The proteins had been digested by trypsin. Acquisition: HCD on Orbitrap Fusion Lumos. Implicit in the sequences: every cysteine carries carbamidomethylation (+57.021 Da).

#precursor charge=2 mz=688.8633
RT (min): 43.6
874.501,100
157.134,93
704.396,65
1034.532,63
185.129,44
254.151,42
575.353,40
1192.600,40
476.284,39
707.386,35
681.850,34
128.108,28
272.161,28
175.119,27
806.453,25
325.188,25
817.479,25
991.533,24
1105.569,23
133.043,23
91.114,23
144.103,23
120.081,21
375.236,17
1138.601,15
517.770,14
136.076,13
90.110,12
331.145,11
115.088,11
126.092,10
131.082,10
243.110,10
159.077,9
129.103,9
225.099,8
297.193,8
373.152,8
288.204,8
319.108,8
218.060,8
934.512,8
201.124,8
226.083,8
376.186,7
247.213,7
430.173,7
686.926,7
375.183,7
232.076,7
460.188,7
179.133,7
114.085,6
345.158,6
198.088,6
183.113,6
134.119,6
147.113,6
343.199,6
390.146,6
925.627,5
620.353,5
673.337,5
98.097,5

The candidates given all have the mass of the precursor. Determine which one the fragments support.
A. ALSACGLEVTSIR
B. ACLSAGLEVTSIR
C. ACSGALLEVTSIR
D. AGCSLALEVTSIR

A
Matched b and y ion counts: 16 for A, 11 for B, 10 for C and 8 for D.

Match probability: 99%
Interpreted peaks:
175.119: y1 +R
288.204: y2 +I
375.236: y3 +S
476.284: y4 +T
575.353: y5 +V
704.396: y6 +E
817.479: y7 +L
874.501: y8 +G
1034.532: y9 +C
517.770: y9 2+
1105.569: y10 +A
1192.600: y11 +S
185.129: b2 +AL
272.161: b3 +S
343.199: b4 +A
673.337: b7 +CGL
254.151: b3-H2O
325.188: b4-H2O
157.134: a2
131.082: internal-SA-CO
159.077: internal-SA
183.113: internal-LS-H2O
201.124: internal-LS
218.060: internal-CG
232.076: internal-AC
319.108: internal-SAC
331.145: internal-CGL
460.188: internal-CGLE
133.043: Imm-C(cam)